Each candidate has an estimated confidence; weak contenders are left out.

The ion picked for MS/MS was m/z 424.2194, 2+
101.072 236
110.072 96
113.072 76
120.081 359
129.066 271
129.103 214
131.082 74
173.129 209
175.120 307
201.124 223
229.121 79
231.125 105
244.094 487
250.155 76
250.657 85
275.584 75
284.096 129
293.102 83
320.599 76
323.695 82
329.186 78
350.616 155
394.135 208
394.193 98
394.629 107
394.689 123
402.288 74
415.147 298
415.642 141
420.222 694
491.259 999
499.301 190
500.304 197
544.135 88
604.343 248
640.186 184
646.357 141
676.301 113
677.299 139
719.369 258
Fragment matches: 175.12 (y1 +R); 420.22 (y4 +GTS); 491.26 (y5 +A); 604.34 (y6 +L); 719.37 (y7 +D); 129.07 (b2 +GA); 244.09 (b3 +D); 101.07 (a2); 201.12 (int. DL-CO); 229.12 (int. DL)
Possible peptides:
  GADLAGTSR | 0.99
Elemental formula: C33H58N12O14; Intensity explained: 48%; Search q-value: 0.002; Neutral mass: 846.424 Da; Specificity: one end was not made by the enzyme; Stretches of unproven order: G1-A2, G6-S8

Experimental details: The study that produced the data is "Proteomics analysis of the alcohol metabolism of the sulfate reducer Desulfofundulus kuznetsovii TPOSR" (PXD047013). Organism(s): Desulfofundulus sp. TPOSR. Cell pellets sonicated in Tris-HCl, reduced (DTT), denatured (urea), alkylated (acrylamide), protein aggregation capture on magnetic beads, trypsin digestion, C8 cleanup; nanoLC C18 50 min gradient, Orbitrap Exploris 480 MS/MS, label-free quantification. Sample conditions: strain: TPOSR (DSM 110707); genome: GCF_011393055.1; material: cells; treatment: lactate (20 mM) as electron donor; time: mid-exponential phase. Protein cleavage by trypsin. The fragmentation method was HCD, and the measurements were made on Orbitrap Exploris 480.